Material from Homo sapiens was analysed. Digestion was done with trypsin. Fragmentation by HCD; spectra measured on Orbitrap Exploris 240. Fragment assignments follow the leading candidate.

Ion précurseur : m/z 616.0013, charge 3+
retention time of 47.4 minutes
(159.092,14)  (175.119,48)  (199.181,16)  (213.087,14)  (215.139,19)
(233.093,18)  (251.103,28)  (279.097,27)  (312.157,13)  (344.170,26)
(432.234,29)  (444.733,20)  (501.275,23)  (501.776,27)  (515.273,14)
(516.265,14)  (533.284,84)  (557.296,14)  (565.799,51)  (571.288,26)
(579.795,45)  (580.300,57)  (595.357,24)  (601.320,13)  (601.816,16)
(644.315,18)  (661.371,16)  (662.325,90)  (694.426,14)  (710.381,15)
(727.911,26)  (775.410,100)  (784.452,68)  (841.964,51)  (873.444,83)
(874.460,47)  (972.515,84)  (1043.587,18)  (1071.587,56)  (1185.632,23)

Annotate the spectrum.
175.119 -> y1, 432.234 -> y3, 533.284 -> y4, 662.325 -> y5, 775.410 -> y6, 1185.632 -> y10, 727.911 -> y12^2, 784.452 -> y13^2, 841.964 -> y14^2, 279.097 -> b2, 661.371 -> b5, 873.444 -> b7, 972.515 -> b8, 1071.587 -> b9, 344.170 -> y2-NH3, 515.273 -> y4-H2O, 644.315 -> y5-H2O, 251.103 -> a2, 1043.587 -> a9, 213.087 -> internal PD, 312.157 -> internal PDV, 159.092 -> imm(W)

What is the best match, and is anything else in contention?
YDLLRPDVVLETAWR
Estimated probability: 0.99
Other contenders: n/a